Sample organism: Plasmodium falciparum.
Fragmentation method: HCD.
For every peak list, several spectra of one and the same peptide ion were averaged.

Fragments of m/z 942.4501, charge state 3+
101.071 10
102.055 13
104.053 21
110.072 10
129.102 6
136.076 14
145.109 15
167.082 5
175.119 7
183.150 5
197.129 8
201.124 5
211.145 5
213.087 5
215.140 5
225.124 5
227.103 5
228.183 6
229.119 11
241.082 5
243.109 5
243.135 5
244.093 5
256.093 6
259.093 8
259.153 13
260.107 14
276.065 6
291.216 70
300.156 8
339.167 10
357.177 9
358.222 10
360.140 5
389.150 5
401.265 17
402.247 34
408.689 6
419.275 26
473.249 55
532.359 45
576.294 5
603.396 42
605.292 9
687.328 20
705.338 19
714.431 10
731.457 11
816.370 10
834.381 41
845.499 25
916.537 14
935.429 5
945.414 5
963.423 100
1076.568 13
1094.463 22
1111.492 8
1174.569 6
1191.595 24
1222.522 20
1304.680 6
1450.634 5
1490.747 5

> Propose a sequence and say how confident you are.
(+144.10)-NVDMTEEMQIDAIDC(+57.02)ANQALQK(+144.10) - 99%

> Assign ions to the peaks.
963.423 b7; 291.216 y1; 473.249 b3; 532.359 y3; 603.396 y4; 834.381 b6; 402.247 y2-NH3; 419.275 y2; 845.499 y6; 1191.595 y9; 1094.463 b8; 104.053 imm. M; 1222.522 b9; 687.328 b5-H2O; 705.338 b5; 401.265 y2-H2O; 145.109 tag ion; 916.537 y7; 260.107 internal MQ; 259.153 b1; 102.055 imm. E; 1076.568 y8; 229.119 internal ID; 731.457 y5; 816.370 b6-H2O; 714.431 y5-NH3; 358.222 b2; 101.071 imm. Q; 357.177 internal QID; 259.093 internal EE; 300.156 internal IDA; 1304.680 y10; 276.065 internal DC(+57.02); 1174.569 y9-NH3; 241.082 internal EE-H2O; 389.150 internal EMQ; 945.414 b7-H2O; 243.109 internal NQ; 935.429 a7; 1450.634 b11; 201.124 internal ID-CO; 360.140 internal TEE; 1490.747 y12

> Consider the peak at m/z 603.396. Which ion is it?
m/z 603.396 is labelled y4, which refers to the last 4 residues (ALQK), charge 1+.

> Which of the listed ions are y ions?
y1, y2, y3, y4, y5, y6, y7, y8, y9, y10 and y12.

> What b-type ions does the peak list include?
b1, b2, b3, b5, b6, b7, b8, b9 and b11.